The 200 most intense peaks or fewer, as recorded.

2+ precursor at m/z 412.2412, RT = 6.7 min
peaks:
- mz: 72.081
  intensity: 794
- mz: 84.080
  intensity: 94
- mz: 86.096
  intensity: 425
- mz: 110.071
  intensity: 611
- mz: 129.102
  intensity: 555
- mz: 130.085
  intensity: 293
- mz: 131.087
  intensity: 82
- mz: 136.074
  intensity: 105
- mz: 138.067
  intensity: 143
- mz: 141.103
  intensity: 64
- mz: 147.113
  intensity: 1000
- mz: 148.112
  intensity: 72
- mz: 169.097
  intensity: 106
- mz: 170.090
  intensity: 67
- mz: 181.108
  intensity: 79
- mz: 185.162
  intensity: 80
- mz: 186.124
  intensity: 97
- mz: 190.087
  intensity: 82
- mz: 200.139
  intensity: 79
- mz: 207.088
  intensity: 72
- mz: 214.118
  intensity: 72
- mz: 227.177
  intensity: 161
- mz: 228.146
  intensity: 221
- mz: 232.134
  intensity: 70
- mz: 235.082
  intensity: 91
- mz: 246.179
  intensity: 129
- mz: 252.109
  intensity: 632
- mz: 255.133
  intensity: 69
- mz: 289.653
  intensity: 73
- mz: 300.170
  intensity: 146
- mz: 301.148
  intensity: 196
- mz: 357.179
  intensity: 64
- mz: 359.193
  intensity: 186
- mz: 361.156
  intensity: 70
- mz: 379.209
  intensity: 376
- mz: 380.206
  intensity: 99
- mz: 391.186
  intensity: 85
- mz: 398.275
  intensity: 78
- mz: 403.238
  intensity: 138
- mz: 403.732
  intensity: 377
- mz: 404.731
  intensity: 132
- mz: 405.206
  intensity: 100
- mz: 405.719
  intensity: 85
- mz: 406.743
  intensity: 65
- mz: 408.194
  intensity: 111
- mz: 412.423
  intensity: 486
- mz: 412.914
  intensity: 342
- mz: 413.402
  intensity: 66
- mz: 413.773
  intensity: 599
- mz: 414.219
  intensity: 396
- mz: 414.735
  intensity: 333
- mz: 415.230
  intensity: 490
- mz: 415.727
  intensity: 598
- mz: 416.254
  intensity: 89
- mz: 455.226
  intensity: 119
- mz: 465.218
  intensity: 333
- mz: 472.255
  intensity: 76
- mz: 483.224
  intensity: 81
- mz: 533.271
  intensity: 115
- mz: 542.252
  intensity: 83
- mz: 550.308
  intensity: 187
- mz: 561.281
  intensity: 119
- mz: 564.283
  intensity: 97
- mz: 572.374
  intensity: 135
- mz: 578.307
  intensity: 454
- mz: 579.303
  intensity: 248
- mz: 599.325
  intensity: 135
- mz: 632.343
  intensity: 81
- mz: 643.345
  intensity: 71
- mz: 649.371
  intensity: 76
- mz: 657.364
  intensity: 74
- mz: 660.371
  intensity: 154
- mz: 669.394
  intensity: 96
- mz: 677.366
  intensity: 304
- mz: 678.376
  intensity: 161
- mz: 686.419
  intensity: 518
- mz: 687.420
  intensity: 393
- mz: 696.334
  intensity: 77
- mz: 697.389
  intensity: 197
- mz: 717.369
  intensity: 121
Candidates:
1. HNGVGLVK [high, 99%]
PTMs: none | Formula: C36H62N12O10 | Precursor error: -4.1 ppm | Share of listed intensity explained: 50% | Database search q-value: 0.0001 | Species: Methylotuvimicrobium alcaliphilum | Observed mass: 822.468 Da | Stretches of unproven order: G3-V4
Ions assigned:
m/z 147.113: y1
m/z 246.179: y2
m/z 572.374: y6
m/z 686.419: y7
m/z 252.109: b2
m/z 408.194: b4
m/z 465.218: b5
m/z 578.307: b6
m/z 289.653: b6(2+)
m/z 677.366: b7
m/z 129.102: y1-H2O
m/z 130.085: y1-NH3
m/z 398.275: y4-H2O
m/z 669.394: y7-NH3
m/z 235.082: b2-NH3
m/z 561.281: b6-NH3
m/z 550.308: a6
m/z 649.371: a7
m/z 403.238: prec-H2O(2+)
m/z 403.732: prec-NH3(2+)
m/z 214.118: int. GVG
m/z 72.081: Imm-V
m/z 84.080: Imm-K-NH3
m/z 86.096: Imm-L/I
m/z 110.071: Imm-H
m/z 131.087: y1-NH3 isotope
m/z 678.376: b7 isotope
m/z 687.420: y7 isotope

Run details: Sample from Methylotuvimicrobium alcaliphilum 20Z. The sample: material: cells; medium: Pi medium with methane. Cleaved with trypsin. What were the spectra measured on? 6550 iFunnel Q-TOF LC/MS.